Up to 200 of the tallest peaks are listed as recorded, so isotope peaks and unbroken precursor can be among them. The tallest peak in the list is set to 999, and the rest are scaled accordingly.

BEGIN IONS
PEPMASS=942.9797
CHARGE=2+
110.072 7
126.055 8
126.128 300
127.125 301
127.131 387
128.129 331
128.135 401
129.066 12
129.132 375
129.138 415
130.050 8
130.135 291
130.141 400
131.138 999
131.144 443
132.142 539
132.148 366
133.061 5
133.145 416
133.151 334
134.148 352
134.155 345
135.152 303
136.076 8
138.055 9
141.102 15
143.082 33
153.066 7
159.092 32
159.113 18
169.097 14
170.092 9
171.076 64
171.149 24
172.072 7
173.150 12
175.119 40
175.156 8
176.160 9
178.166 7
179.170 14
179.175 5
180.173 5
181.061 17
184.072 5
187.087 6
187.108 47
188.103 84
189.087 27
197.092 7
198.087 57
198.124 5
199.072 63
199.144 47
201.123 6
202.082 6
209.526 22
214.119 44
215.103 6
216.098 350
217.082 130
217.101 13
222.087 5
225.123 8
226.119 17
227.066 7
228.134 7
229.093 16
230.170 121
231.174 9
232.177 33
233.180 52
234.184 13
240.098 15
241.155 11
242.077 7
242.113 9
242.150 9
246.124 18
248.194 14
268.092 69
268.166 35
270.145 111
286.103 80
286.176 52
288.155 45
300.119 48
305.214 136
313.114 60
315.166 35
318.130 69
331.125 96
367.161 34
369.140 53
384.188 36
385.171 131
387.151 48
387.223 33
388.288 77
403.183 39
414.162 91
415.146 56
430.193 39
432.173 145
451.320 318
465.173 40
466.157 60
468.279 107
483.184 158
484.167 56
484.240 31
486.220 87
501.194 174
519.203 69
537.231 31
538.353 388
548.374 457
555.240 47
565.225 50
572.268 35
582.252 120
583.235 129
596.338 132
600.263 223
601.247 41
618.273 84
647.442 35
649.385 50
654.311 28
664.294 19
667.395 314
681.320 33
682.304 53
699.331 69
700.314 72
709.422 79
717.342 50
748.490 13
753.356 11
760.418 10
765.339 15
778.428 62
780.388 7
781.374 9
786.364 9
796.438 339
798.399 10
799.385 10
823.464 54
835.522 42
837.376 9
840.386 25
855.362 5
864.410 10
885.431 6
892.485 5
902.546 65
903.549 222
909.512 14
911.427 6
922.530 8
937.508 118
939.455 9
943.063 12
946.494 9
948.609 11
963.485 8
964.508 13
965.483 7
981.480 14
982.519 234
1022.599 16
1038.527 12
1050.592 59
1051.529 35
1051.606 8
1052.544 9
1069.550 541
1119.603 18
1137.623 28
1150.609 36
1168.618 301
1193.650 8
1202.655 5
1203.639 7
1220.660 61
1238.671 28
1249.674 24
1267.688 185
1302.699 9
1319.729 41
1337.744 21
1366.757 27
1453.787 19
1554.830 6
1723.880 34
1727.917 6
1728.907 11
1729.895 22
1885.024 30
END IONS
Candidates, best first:
1) NTDTSVVVSWEESK[TMTpro], firm, 99%
Mods: a TMTpro tag on K14; Chemical formula: C75[13C]7H130N18[15N]2O30; Calculated monoisotopic mass: 1883.9437 Da; Precursor error: +0.6 ppm; Bond coverage: 12 of 13; Observed mass: 1883.945 Da; Order not fixed by the main ion series: N1-T2
Marked peaks:
reporter ion	131.14
y6	1069.55
reporter ion	132.14
reporter ion	131.14
reporter ion	133.15
reporter ion	129.14
reporter ion	128.14
reporter ion	130.14
y2	538.35
reporter ion	127.13
reporter ion	129.13
reporter ion	132.15
reporter ion	134.15
b2	216.10
reporter ion	134.16
y4	796.44
reporter ion	133.15
reporter ion	128.13
y1	451.32
y3	667.40
reporter ion	135.15
y7	1168.62
reporter ion	127.13
reporter ion	126.13
reporter ion	130.14
y5	982.52
b6-H2O	600.26
y8	1267.69
b5-H2O	501.19
b4	432.17
whole tag	305.21
internal TD	217.08
internal TSV-H2O	270.15
b3	331.13
b4-H2O	414.16
b6	618.27
a2	188.10
b7-NH3	700.31
b7-H2O	699.33
internal TDT	318.13
b5	519.20
internal TS-H2O	171.08
b2-NH3	199.07
y4-H2O	778.43
b3-H2O	313.11
b2-H2O	198.09
b4-NH3	415.15
internal SVV	286.18
b7	717.34
y3-H2O	649.39
internal TDT-H2O	300.12
internal VV	199.14
internal SV	187.11
internal TSV	288.16
b6-NH3	601.25
internal DTSV	403.18
y7-H2O	1150.61
y6-H2O	1051.53
internal SVV-H2O	268.17
internal TSVV	387.22
immonium W	159.09
internal TS	189.09
y9	1366.76
y8-H2O	1249.67
internal VV-CO	171.15
y10	1453.79
internal SV-CO	159.11
internal SV-H2O	169.10
b2 isotope	217.10
y5-H2O	964.51
b8-NH3	799.39
b8-H2O	798.40
y5-NH3	965.48
b9-H2O	885.43
y11	1554.83

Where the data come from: The analysed material came from Homo sapiens. Proteolysis was carried out with trypsin. MS instrument: Q Exactive HF-X. Fragment m/z values are singly charged equivalents where a charge could be assigned, and as recorded otherwise.